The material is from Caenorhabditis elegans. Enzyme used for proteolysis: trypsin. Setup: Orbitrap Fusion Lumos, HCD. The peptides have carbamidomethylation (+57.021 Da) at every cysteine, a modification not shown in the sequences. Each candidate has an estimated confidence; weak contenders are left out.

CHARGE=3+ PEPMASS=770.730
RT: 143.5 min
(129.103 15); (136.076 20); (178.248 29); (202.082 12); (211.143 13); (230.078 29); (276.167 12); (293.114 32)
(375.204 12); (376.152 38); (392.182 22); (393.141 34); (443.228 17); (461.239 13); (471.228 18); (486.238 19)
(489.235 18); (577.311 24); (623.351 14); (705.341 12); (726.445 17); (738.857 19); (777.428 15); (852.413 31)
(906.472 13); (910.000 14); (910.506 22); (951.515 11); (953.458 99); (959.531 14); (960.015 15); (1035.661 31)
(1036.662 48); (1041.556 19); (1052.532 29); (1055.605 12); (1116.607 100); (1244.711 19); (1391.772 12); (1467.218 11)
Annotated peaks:
- y(5), 577.311
- y(7) +SI, 777.428
- y(8) +E, 906.472
- y(10) +PI, 1116.607
- y(11) +K, 1244.711
- y(12) +F, 1391.772
- y(16)^2+, 910.000
- y(17)^2+ +V, 959.531
- b(2) +ND, 230.078
- b(3) +Y, 393.141
- a(2), 202.082
- YVE internal, 392.182
- immonium Y, 136.076
- y(16)^2+ iso1, 910.506
Peptide: NDYVENALFKPIESISFPAR (90%)
PTMs: none; Formula: C106H160N26O32; Protein match: Ribosomal RNA-processing protein 12-like conserved domain-containing protein (CELE_Y46E12BL.2, Q965N8); Taxon: Caenorhabditis elegans; Neutral mass: 2309.168 Da